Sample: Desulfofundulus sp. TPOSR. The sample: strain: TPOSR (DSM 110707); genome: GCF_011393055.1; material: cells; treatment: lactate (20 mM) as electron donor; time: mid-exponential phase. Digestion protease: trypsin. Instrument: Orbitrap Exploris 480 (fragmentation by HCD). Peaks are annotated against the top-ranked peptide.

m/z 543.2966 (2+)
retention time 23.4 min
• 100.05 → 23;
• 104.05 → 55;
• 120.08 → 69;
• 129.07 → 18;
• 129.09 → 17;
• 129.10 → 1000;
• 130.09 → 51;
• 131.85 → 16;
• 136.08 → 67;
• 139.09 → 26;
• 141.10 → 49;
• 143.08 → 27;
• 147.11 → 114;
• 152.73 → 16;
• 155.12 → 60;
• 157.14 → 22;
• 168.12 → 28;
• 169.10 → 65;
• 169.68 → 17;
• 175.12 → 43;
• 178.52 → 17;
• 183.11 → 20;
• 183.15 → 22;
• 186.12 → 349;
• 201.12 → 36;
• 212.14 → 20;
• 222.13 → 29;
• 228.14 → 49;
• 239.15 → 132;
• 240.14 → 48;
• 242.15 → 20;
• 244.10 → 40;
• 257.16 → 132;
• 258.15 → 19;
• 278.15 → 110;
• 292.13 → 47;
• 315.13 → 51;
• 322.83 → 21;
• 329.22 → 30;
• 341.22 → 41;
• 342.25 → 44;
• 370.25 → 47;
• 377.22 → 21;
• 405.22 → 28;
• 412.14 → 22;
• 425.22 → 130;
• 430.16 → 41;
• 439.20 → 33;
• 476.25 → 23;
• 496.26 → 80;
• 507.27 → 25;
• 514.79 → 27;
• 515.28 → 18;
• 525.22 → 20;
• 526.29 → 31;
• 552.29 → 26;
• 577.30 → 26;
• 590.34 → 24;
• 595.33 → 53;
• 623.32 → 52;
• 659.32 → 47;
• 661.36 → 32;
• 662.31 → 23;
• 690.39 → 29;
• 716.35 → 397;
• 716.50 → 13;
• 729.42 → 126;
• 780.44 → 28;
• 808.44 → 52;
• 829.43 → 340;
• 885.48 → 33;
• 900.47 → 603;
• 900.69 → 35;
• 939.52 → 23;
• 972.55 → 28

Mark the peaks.
y1 +K (147.11); y2 +M (278.15); y3 +F (425.22); y4 +A (496.26); y5 +Y (659.32); y6 +G (716.35); y7 +L (829.43); y8 +A (900.47); y9++ +K (514.79); b2 +GK (186.12); b3 +A (257.16); b4 +L (370.25); b7 +GYA (661.36); b8 +F (808.44); y1-H2O (129.10); y1-NH3 (130.09); b2-H2O (168.12); b2-NH3 (169.10); b3-H2O (239.15); b3-NH3 (240.14); a4 (342.25); a8 (780.44); int(ALG) (242.15); int(GYA) (292.13); int(ALGY) (405.22); int(GYAF) (439.20); Imm-M (104.05); Imm-F (120.08); Imm-Y (136.08)

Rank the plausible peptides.
GKALGYAFMK (99%)

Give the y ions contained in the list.
y1, y2, y3, y4, y5, y6, y7, y8 and y9.

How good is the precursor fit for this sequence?
+4.3 ppm, based on a calculated m/z of 543.2942.